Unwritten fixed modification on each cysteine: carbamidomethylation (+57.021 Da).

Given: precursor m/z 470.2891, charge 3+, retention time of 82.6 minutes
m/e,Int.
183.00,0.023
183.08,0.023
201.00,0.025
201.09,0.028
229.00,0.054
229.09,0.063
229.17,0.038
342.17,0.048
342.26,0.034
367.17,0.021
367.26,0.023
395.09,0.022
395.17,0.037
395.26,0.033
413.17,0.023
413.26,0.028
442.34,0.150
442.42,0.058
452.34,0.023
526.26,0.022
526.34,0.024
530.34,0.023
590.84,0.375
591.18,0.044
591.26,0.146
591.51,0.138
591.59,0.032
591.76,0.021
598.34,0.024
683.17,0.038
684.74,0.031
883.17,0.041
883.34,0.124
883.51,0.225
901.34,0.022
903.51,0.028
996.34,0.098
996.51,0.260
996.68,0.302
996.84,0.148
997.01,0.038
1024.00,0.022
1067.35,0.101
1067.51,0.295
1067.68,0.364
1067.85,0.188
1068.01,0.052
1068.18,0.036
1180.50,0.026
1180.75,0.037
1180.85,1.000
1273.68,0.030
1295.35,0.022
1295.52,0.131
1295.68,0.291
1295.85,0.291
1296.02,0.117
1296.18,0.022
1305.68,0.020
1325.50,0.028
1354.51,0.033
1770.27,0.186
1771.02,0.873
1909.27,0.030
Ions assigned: 883.51 y8 | 996.68 y9 +I | 1067.68 y10 +A | 1180.85 y11 +L | 590.84 y11++ | 1295.85 y12 +D | 229.09 b2 +LD | 413.26 b4 +LA | 526.34 b5 +I | 395.17 b4-H2O | 201.09 a2 | 442.34 y4 or y8++
Call: LDLAIAELKPGIR (99%)
Chemical formula: C64H113N17O18
Source protein: Methionine aminopeptidase (map, A0AAE2EIU4)
Peptide ends: one end was not made by the enzyme
Stretches of unproven order: A6-R13

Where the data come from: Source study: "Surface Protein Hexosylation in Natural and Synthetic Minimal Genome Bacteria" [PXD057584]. Species listed for the study: Mycoplasmoides genitalium G37 and Mycoplasma mycoides subsp. capri str. GM12. The proteins had been digested by trypsin. Run on LTQ Orbitrap Velos Pro. Fragments were measured at unit resolution, so match them within 0.5 m/z.